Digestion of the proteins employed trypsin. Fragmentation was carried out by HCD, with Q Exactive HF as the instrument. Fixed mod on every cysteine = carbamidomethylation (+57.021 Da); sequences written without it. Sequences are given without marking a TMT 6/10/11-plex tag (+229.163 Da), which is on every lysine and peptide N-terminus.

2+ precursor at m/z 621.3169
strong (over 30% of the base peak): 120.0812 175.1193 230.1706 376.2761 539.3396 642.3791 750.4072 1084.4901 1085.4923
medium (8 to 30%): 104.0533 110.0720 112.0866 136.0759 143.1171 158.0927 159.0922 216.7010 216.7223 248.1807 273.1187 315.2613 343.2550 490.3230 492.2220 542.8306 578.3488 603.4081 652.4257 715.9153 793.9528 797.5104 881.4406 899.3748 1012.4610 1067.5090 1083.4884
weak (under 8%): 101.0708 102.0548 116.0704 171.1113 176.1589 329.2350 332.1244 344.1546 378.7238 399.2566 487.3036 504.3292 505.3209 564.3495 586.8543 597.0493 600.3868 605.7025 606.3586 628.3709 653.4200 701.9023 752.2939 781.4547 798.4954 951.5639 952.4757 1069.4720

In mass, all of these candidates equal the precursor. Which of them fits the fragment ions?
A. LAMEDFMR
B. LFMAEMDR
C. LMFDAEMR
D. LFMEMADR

It is D, LFMEMADR. Matched b and y ions stand at 4 for A, 7 for B, 4 for C and 10 for D.

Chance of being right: 99%
Fragment annotation: y1 175.1193, tag ion 230.1706, F immonium 120.0812, b4 750.4072, b7 1067.5090, b1 343.2550, y7 899.3748, b2 490.3230, a1 315.2613, y4 492.2220, b5 881.4406, y2-NH3 273.1187, y1-NH3 158.0927, M immonium 104.0533, R-NH3 immonium 112.0866, b6 952.4757, E immonium 102.0548, y3-NH3 344.1546, internal-EMA 332.1244, y6 752.2939